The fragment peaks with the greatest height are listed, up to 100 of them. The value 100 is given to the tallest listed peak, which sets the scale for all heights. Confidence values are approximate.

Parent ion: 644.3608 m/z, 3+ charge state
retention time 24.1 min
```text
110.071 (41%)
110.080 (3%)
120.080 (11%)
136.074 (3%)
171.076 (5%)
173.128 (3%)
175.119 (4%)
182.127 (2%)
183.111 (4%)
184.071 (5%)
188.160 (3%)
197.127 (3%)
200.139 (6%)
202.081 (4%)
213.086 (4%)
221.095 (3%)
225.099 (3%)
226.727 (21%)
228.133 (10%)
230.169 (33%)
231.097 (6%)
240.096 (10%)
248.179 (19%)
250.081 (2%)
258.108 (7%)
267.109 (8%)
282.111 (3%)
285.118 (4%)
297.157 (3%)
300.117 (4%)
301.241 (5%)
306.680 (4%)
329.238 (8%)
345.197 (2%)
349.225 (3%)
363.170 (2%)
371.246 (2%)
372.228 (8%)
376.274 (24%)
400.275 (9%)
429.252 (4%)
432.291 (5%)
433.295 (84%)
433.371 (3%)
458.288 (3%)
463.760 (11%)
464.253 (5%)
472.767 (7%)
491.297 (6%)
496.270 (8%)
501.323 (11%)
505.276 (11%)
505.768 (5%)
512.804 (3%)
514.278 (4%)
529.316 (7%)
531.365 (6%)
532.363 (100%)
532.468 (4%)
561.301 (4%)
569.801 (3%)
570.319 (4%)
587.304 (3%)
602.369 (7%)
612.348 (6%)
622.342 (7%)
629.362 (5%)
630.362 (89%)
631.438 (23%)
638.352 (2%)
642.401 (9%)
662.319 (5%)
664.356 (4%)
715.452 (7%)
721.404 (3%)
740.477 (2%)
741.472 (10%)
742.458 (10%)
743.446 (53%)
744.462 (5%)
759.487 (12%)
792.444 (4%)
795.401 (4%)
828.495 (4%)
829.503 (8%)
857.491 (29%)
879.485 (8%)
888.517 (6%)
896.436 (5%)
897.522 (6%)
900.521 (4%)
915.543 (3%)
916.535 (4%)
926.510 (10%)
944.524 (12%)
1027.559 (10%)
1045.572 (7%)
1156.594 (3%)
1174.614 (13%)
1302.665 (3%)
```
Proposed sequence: (+229.16)-DIALVSSHSAVMDK(+229.16)
Estimated probability: 99%
PTMs: a TMT 6/10/11-plex tag on the N-terminus and a TMT 6/10/11-plex tag on K14
Chemical formula: C78[13C]8H145N19[15N]2O26S
Precursor error: +0.3 ppm
Explained intensity: 19%
Cleavages seen: 13 of 13
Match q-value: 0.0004
Observed mass: 1930.061 Da
Order not fixed by the main ion series: none
Annotated peaks:
110.07,imm H
230.17,whole tag
376.27,y1+
501.32,a3+
741.47,b5+
642.40,b4+
879.49,y6+
622.34,y3+
529.32,b3+
897.52,b7-H2O+
491.30,y2+
570.32,b9++
792.44,y5+
561.30,b9-H2O++
828.50,b6+
721.40,y4+
587.30,y9-NH3++
915.54,b7+
458.29,b2+
345.20,b1+
638.35,prec-H2O+++

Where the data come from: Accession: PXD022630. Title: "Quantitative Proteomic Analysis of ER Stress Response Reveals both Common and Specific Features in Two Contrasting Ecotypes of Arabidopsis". Species: Arabidopsis thaliana. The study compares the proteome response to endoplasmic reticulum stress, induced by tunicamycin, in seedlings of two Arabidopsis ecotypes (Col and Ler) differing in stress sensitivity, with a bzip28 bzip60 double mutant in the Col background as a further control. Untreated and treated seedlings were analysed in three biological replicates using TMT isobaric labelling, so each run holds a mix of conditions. Recorded for this sample: material: whole seedlings. The proteins had been digested by trypsin. Acquisition: HCD on Q Exactive.